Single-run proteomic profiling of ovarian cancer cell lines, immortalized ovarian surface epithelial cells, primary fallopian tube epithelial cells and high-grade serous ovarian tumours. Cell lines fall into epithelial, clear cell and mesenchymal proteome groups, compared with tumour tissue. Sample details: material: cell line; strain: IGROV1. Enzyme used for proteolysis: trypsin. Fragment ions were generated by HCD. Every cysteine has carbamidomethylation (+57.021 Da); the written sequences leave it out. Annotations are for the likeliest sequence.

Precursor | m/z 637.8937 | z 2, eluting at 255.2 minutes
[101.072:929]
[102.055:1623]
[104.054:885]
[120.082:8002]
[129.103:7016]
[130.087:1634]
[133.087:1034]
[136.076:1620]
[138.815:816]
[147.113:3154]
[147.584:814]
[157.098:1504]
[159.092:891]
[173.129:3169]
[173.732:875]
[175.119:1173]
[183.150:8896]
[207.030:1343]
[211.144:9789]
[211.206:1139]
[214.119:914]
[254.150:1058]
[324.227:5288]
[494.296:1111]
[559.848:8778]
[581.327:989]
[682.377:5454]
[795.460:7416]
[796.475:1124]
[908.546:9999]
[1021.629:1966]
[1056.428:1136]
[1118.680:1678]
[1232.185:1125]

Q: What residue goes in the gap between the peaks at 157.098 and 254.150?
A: The gap is 97.052, which matches proline (P), residue mass 97.053.

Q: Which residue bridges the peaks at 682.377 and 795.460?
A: The gap equals 113.083 and corresponds to leucine or isoleucine (L/I), which has a residue mass of 113.084.

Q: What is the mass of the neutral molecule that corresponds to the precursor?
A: 1273.773 Da; that is (m/z − 1.00728) times 2.

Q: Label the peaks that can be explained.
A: [(147.113, "y1"), (494.296, "y4"), (581.327, "y5"), (682.377, "y6"), (795.460, "y7"), (908.546, "y8"), (1021.629, "y9"), (1118.680, "y10"), (559.848, "y10++"), (157.098, "b1"), (254.150, "b2"), (130.087, "y1-NH3"), (129.103, "a1"), (183.150, "internal PL-CO"), (211.144, "internal PL"), (324.227, "internal PLL"), (120.082, "F immonium")]

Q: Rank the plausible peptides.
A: [Carbamyl]-IPLLLTSLSFK (99%)

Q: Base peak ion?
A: At m/z 908.546 the ion is y8, which denotes the last 8 residues (LLTSLSFK), charge 1+.